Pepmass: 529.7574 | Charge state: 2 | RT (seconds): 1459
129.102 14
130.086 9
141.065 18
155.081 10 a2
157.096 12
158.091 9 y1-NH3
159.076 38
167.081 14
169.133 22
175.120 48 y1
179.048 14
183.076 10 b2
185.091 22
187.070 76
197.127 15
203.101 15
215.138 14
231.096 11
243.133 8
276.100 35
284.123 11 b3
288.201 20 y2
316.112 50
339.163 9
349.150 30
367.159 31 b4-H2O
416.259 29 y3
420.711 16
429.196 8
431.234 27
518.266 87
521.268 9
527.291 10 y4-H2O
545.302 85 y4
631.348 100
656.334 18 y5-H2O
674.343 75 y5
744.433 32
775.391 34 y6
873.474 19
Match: [Gln->pyro-Glu]-QATTEEQLR [0.99]
Mods: cyclisation to pyroglutamate on the N-terminus; Molecular formula: C43H71N13O18; Bond coverage: 7 of 8; Precursor neutral mass: 1057.500 Da

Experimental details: The enzyme used for digestion was trypsin. Acquisition details: instrument Orbitrap Exploris 480, fragmentation HCD.